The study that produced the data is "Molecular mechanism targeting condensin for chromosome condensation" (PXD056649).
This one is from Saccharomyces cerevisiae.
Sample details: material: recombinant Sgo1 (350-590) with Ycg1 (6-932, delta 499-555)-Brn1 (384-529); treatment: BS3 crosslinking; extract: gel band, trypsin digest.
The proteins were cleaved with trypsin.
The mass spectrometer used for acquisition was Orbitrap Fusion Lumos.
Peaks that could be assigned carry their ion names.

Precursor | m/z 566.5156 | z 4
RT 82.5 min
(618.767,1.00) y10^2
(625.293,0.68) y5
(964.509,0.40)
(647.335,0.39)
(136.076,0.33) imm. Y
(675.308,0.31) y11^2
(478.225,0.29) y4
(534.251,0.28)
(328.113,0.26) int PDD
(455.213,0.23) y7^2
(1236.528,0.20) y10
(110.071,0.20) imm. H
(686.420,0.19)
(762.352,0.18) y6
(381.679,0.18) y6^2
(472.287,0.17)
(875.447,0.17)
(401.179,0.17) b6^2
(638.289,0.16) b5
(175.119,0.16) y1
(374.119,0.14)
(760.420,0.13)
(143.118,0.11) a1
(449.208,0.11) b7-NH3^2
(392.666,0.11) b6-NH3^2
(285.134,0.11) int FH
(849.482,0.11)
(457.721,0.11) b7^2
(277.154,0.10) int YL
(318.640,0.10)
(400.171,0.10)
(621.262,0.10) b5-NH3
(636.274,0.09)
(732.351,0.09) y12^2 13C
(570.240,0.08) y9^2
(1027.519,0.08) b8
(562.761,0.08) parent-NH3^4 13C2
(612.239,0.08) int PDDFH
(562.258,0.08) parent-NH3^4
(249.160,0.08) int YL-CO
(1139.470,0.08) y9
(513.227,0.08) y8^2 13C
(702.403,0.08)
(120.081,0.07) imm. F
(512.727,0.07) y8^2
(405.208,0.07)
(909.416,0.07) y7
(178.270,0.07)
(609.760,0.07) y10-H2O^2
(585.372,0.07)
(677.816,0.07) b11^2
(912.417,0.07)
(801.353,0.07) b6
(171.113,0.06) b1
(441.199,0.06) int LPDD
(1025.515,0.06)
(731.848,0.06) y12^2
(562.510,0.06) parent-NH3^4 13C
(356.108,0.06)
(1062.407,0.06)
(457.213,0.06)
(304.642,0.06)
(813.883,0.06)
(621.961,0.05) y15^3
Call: (ac)-KNDTHYLLPDDFHFSTDR (very likely)
Formula: C101H143N27O33; Cleavages seen: 13 of 17; Source protein: Condensin complex subunit 2 (BRN1, P38170); Residues: 491-508; Organism: Saccharomyces cerevisiae; Neutral mass: 2262.033 Da; Order not fixed by the main ion series: N2-D3, T4-H5, S15-D17